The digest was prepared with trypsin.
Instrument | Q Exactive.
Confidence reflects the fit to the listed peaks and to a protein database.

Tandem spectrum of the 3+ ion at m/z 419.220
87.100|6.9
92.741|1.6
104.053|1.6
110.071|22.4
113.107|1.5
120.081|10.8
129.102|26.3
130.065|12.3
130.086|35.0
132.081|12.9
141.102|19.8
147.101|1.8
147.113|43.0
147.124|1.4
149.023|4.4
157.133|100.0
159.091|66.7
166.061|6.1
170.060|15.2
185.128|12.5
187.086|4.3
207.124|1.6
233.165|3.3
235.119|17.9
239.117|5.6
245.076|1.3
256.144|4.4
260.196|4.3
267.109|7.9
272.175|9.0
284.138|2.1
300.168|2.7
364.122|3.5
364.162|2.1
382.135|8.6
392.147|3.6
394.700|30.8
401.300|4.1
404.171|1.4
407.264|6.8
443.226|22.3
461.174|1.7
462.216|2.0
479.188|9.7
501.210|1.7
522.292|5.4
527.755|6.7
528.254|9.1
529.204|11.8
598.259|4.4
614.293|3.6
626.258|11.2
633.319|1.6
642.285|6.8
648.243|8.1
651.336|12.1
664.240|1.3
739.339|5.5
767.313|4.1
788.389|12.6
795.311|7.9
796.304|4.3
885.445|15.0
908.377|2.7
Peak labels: y1 = 147.11; y2 = 260.20; y3 = 407.26; y4 = 522.29; y5 = 651.34; y6 = 788.39; y6(2+) = 394.70; y7 = 885.45; y7(2+) = 443.23; b2 = 185.13; y1-18 = 129.10; y1-17 = 130.09; y5-18 = 633.32; y8-17(2+) = 527.76; a2 = 157.13; internal-PH-28 = 207.12; internal-PH = 235.12; internal-ED = 245.08; internal-WP-28 = 256.14; internal-HE = 267.11; internal-LW-28 = 272.18; internal-WP = 284.14; internal-LW = 300.17; internal-HED-18 = 364.12; internal-PHE = 364.16; internal-HED = 382.14; internal-EDF = 392.15; internal-PHED = 479.19; internal-HEDF = 529.20; internal-PHEDF = 626.26; internal-PHEDFI = 739.34; imm. H = 110.07; imm. F = 120.08; imm. W = 159.09
Best hit: ALWPHEDFIK (confidence 99%)
Elemental formula: C61H86N14O15
Bond coverage: 8 of 9
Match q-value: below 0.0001